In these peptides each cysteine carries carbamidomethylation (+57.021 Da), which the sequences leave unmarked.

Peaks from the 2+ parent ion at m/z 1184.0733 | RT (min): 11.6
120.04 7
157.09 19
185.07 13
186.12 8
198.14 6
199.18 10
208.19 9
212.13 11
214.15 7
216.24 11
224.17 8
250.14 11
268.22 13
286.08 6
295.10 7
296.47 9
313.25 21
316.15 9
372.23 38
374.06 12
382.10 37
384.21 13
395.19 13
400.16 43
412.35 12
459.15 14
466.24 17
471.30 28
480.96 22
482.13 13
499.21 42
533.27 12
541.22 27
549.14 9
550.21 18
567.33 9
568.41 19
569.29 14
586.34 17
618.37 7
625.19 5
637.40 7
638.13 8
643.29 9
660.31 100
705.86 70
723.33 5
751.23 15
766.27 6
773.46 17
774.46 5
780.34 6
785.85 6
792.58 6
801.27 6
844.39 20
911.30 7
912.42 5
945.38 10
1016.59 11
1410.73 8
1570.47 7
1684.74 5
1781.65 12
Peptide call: SPTNVSPNCPPAEATALPFSGPR
Confidence: near certain, 99%
Monoisotopic mass: 2366.1325 Da
Precursor error: -0.2 ppm
Explained intensity: 54%
Measured neutral mass: 2366.132 Da
Order not fixed by the main ion series: S1-P2, P10-E13, P18-R23
Matched peaks: imm. F (120.04), a2 or y1-H2O (157.09), b2 (185.07), b3-H2O (268.22), b3 (286.08), a4 (372.23), b4-H2O (382.10), b4 (400.16), a5 (471.30), b5 (499.21), b6 (586.34), y6-NH3 (643.29), y6 (660.31), y14 2+ (705.86), y7 (773.46), y7 iso1 (774.46), b8-NH3 (780.34), y15 2+ (785.85), y8 (844.39), y9 (945.38), y10 (1016.59), y14 (1410.73), y16 (1684.74)

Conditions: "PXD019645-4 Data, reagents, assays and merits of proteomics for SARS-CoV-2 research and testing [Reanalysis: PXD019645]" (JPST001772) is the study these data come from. The peptides result from digestion with trypsin. The spectra were recorded on Orbitrap Fusion Lumos. Fragments were measured at unit resolution, so match them within 0.5 m/z.